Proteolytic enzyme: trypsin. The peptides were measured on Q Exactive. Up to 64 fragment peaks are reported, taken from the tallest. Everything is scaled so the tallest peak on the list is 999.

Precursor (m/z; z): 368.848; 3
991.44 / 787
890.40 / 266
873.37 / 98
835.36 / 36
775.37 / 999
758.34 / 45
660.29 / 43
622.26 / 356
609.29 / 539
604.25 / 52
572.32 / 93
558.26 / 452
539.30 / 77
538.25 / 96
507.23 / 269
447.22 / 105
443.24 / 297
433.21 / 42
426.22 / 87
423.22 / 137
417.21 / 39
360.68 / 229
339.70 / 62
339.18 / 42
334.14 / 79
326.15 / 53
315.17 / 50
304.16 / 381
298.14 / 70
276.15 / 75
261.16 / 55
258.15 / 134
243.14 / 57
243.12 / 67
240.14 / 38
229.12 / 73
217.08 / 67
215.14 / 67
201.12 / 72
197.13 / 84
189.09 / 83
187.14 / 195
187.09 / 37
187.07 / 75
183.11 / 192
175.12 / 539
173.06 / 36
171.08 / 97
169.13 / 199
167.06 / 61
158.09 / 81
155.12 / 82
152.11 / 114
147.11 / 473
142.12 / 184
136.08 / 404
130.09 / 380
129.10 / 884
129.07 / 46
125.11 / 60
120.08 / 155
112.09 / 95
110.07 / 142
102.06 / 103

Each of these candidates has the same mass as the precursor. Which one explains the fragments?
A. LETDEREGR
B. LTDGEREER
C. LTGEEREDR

Answer: B

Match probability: 0.99
Identified fragments: 175.12 [y1] | 304.16 [y2] | 433.21 [y3] | 775.37 [y6] | 890.40 [y7] | 991.44 [y8] | 215.14 [b2] | 158.09 [y1-NH3] | 758.34 [y6-NH3] | 873.37 [y7-NH3] | 197.13 [b2-H2O] | 187.14 [a2] | 102.06 [E immonium] | 112.09 [R-NH3 immonium]